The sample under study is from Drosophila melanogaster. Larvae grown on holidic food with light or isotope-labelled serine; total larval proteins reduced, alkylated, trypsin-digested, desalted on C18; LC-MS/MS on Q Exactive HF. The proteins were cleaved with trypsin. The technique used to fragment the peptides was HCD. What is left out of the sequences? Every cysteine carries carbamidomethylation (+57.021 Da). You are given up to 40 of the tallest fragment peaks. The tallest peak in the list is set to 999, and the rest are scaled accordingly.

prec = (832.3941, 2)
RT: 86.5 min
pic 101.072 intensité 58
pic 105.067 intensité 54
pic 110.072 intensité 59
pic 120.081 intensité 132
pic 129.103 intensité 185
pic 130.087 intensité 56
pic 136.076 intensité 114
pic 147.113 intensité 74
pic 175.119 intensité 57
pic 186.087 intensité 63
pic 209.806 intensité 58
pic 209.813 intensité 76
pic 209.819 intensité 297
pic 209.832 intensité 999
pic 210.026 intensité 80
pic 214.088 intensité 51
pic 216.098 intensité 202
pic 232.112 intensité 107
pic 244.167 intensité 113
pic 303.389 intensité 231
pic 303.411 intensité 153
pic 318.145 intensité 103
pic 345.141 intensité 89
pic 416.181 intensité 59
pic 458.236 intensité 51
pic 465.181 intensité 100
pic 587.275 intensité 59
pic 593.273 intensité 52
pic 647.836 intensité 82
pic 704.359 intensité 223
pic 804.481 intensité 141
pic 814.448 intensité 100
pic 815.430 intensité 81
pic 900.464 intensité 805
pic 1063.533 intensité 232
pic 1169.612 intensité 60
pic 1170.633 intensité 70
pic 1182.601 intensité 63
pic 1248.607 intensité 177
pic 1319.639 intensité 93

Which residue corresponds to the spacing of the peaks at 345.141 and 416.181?
A difference of 71.040 is observed; it matches alanine (A), residue mass 71.037.

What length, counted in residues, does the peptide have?
15 residues in total.

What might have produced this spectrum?
* SQEAGQYPPIESAMR (very high, 99%)

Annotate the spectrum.
175.119 y1
593.273 y5
900.464 y8
1063.533 y9
1248.607 y11
1319.639 y12
216.098 b2
345.141 b3
416.181 b4
101.072 Q immonium
136.076 Y immonium

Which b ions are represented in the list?
b2, b3 and b4.